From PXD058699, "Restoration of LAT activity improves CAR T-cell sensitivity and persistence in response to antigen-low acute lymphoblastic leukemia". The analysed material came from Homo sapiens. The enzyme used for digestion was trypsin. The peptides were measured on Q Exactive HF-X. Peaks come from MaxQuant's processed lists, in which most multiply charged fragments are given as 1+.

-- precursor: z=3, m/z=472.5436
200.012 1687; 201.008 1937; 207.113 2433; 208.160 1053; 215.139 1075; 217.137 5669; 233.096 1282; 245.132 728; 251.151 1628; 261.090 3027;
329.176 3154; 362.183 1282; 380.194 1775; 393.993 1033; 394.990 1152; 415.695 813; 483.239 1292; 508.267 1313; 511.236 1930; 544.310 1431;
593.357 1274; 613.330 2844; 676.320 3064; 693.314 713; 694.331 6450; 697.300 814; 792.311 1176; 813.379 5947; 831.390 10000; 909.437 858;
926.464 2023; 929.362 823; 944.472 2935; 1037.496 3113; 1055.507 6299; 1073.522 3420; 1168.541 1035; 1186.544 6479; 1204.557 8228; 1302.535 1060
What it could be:
1. LMELHGEGS[Phospho]SSGK[Label:2H(4)], 55%
2. LMELHGEGSS[Phospho]SGK[Label:2H(4)], 25%
3. LMELHGEGSSS[Phospho]GK[Label:2H(4)], 20%
The fragments leave the site open.
Protein: Small ribosomal subunit protein eS1 (RPS3A, P61247); Species: Homo sapiens; Observed mass: 1414.609 Da
Peak annotations, assuming the first: 208.16 -> y2; 792.31 -> y8; 929.36 -> y9; 1302.54 -> y12; 245.13 -> b2; 508.27 -> y6-H3PO4; 694.33 -> y8-H3PO4; 831.39 -> y9-H3PO4; 944.47 -> y10-H3PO4; 1073.52 -> y11-H3PO4; 1204.56 -> y12-H3PO4; 217.14 -> a2; 233.10 -> internal ME-CO; 251.15 -> internal LH; 261.09 -> internal ME; 362.18 -> internal ELH-H2O; 380.19 -> internal ELH; 511.24 -> internal MELH